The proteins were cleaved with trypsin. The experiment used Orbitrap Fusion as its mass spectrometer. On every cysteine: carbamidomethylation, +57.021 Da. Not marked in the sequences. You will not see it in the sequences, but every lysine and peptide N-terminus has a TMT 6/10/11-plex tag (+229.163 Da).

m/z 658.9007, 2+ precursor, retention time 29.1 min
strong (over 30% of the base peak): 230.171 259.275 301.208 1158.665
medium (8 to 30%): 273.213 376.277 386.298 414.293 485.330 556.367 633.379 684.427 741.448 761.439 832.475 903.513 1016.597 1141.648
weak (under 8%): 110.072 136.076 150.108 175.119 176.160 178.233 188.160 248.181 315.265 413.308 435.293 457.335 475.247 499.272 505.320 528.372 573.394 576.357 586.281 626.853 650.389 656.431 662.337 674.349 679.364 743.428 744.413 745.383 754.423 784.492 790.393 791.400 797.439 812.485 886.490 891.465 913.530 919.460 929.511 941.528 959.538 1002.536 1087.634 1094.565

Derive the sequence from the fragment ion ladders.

The precursor m/z of 658.9007 at charge 2+ translates to a neutral mass of 1315.787 Da.

y ladder, starting at 19.018 for water plus a proton, read from the C-terminus:
y1 376.277: +357.259 = K(+229.16)
y2 505.320: +129.043 = E
y3 576.357: +71.037 = A
y4 633.379: +57.022 = G
y5 761.439: +128.060 = Q
y6 832.475: +71.036 = A
y7 903.513: +71.038 = A
y8 1016.597: +113.084 = L/I
Whole peptide (MH+) minus the last y ion: 300.20 = A with the terminal +229.16

b ions: N-terminus first, starting mass one proton (1.007):
b1 301.208: +300.201 = A with the terminal +229.16
b2 414.293: +113.085 = L/I
b3 485.330: +71.037 = A
b4 556.367: +71.037 = A
b5 684.427: +128.060 = Q
b6 741.448: +57.021 = G
b7 812.485: +71.037 = A
b8 941.528: +129.043 = E
The last b ion falls 357.26 short of MH+ minus water, which corresponds to K(+229.16)

The peptide matched here is AIAAQGAEK; its mass is calculated as 1315.787 Da. The masses do not tell L from I, so that choice is not read from the ladders.

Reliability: 99%
Labelled peaks: {"tag ion": 230.17, "a1": 273.21, "b1": 301.21, "y1": 376.28, "a2": 386.30, "b2": 414.29, "a3": 457.34, "b3": 485.33, "y2": 505.32, "a4": 528.37, "b4": 556.37, "y3": 576.36, "y4": 633.38, "parent-17^2": 650.39, "a5": 656.43, "b5": 684.43, "b6": 741.45, "y5-18": 743.43, "y5-17": 744.41, "y5": 761.44, "a7": 784.49, "b7": 812.49, "y6": 832.48, "y7-17": 886.49, "y7": 903.51, "a8": 913.53, "b8": 941.53, "y8": 1016.60}